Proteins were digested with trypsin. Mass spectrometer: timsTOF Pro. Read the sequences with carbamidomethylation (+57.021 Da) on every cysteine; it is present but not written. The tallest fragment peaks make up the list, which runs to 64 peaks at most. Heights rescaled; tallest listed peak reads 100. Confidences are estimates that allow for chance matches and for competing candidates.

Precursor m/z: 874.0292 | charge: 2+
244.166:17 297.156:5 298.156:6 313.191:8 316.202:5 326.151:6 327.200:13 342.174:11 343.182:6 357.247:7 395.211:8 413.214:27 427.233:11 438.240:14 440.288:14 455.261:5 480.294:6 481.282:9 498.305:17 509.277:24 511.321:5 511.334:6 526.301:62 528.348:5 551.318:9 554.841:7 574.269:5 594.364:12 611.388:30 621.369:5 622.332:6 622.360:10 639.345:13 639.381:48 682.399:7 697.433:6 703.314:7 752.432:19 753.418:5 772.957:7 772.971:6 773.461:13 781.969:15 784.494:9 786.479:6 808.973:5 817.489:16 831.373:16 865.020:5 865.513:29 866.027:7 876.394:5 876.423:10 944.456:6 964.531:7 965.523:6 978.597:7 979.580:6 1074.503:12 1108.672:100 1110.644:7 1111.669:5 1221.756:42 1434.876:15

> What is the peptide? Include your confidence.
IAQGGVLPNINSLLLPK (secure)

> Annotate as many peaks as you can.
244.17 (y2), 313.19 (b3), 357.25 (y3), 427.23 (b5), 440.29 (y8-H2O^2), 498.31 (a6), 509.28 (b6-NH3), 526.30 (b6), 554.84 (y10^2), 611.39 (y11^2), 621.37 (b7-H2O), 622.36 (b7-NH3), 639.35 (int. PNINSL), 639.38 (b7), 772.96 (y15-H2O^2), 773.46 (y15-NH3^2), 781.97 (y15^2), 784.49 (y7), 808.97 (y16-NH3^2), 817.49 (y16^2), 865.02 (precursor-H2O^2), 865.51 (precursor-NH3^2), 1108.67 (y10), 1221.76 (y11), 1434.88 (y14)

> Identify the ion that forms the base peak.
The peak at m/z 1108.672 is y10: the last 10 residues (PNINSLLLPK), charge 1+.

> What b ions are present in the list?
b3, b5, b6 and b7.

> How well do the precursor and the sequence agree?
With a calculated m/z of 874.0275, the error comes to +2.0 ppm.

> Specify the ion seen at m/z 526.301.
m/z: 526.301 | Ion: b6 | Description: the first 6 residues (IAQGGV), charge 1+